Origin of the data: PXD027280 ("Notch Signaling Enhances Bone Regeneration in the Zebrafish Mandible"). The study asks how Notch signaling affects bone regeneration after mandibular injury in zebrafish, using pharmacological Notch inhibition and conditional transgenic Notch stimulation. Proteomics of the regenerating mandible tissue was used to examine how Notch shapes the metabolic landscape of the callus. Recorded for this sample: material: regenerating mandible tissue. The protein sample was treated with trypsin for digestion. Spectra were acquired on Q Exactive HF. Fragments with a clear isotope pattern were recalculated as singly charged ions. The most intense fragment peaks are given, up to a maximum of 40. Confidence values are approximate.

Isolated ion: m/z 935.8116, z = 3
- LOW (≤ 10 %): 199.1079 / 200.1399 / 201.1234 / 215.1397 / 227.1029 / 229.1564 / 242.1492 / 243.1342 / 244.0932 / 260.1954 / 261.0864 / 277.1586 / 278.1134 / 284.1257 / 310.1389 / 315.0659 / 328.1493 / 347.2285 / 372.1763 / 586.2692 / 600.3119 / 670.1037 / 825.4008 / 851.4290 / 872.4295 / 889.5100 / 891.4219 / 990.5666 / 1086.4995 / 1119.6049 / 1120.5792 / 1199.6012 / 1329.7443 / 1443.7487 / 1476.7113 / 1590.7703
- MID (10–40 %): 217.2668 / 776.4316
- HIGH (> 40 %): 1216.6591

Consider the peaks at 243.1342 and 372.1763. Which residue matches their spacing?
Observed 129.0421, residue mass 129.0426, matched to glutamate (E).

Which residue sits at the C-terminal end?
Residue: lysine (K).

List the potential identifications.
LEELDVGSNELYNLPETIGC(cam)LVSLK (confidence 99%)

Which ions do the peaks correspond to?
* 260.1954 = y2 +LK
* 347.2285 = y3 +S
* 776.4316 = y7
* 889.5100 = y8 +I
* 990.5666 = y9 +T
* 1119.6049 = y10 +E
* 1216.6591 = y11 +P
* 1329.7443 = y12 +L
* 243.1342 = b2 +LE
* 372.1763 = b3 +E
* 1086.4995 = b10
* 825.4008 = b8-18
* 215.1397 = a2
* 199.1079 = internal-PE-28
* 201.1234 = internal-SL
* 227.1029 = internal-PE
* 244.0932 = internal-NE
* 278.1134 = internal-YN
* 310.1389 = internal-PET-18
* 328.1493 = internal-PET

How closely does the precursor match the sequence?
theoretical_mz=935.8124; error=-0.9 ppm.

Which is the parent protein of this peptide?
Leucine-rich repeat-containing protein 1 isoform X1 (lrrc1, A0AC58H0Z0), residues 176 to 200.

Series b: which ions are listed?
b2, b3 and b10.